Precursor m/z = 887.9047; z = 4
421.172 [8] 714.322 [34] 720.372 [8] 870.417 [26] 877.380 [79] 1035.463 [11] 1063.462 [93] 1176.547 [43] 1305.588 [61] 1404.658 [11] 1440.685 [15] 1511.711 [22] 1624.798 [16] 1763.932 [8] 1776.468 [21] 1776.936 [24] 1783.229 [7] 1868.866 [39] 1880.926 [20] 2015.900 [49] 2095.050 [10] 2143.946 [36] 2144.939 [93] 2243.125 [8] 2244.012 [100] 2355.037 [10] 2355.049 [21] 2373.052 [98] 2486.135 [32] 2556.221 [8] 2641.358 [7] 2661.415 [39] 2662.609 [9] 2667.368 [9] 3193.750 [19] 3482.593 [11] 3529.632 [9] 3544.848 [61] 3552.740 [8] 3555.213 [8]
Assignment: HYNLGEYWIEVEM(+15.99)EDLASFDEELADHLHK
Reliability: 90%
Other possibilities: nothing close
Monoisotopic mass: 3547.5878 Da
Explained intensity: 72%
Bonds covered: 13 of 28
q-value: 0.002
Protein: DNA replication licensing factor MCM5 (Mcm5, P49718)
Protein positions: 62-90
Observed mass: 3547.590 Da
Peaks accounted for:
421.172 [8][int(ASFD)] 714.322 [34][b(6)] 720.372 [8][y(6)] 870.417 [26][y(15)^2] 877.380 [79][b(7)] 1035.463 [11][a(8)] 1063.462 [93][b(8)] 1176.547 [43][b(9)] 1305.588 [61][b(10)] 1404.658 [11][b(11)] 1440.685 [15][y(12)] 1511.711 [22][y(13)] 1624.798 [16][y(14)] 1763.932 [8][?] 1776.468 [21][?] 1776.936 [24][?] 1783.229 [7][?] 1868.866 [39][y(16)] 1880.926 [20][?] 2015.900 [49][y(17)] 2095.050 [10][?] 2143.946 [36][?] 2144.939 [93][y(18)] 2243.125 [8][?] 2244.012 [100][y(19)] 2355.037 [10][?] 2355.049 [21][y(20)-H2O] 2373.052 [98][y(20)] 2486.135 [32][y(21)] 2556.221 [8][?] 2641.358 [7][?] 2661.415 [39][?] 2662.609 [9][?] 2667.368 [9][?] 3193.750 [19][?] 3482.593 [11][?] 3529.632 [9][?] 3544.848 [61][?] 3552.740 [8][?] 3555.213 [8][?]

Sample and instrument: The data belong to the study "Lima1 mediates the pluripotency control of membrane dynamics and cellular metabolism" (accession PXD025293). Species: Mus musculus. The sample: treatment: proximity-dependent biotinylation of Lima1 interactors; extract: anti-biotin antibody enrichment of biotinylated peptides. The digest was prepared with trypsin. Acquired on timsTOF Pro. Charge deconvolution was applied to those fragments whose charge was readable.